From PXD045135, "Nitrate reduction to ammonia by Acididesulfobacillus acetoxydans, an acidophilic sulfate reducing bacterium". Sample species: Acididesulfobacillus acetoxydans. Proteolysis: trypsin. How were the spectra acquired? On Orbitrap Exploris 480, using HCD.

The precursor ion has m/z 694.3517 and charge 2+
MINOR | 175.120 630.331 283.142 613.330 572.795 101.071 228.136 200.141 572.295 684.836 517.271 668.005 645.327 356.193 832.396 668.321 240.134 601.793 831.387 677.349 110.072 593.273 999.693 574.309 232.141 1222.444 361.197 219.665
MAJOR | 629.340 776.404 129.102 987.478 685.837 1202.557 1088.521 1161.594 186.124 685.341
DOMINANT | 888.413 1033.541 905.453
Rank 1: GKNTVGGEHFWR (confidence 99%)
Mods: none | Precursor error: +6.9 ppm | Matched intensity: 38% | Cleavages seen: 8 of 11 | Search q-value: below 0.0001 | Organism: Acididesulfobacillus acetoxydans | Stretches of unproven order: G1-K2, G7-E8, H9-F10
Fragment ions: imm(H) 110.072; y1 175.120; b2 186.124; b3-NH3 283.142; y2 361.197; y10-NH3++ 593.273; y10++ 601.793; y4 645.327; parent-H2O++ 685.341; parent-NH3++ 685.837; y6 831.387; y7 888.413; y8 987.478; y9 1088.521; y10 1202.557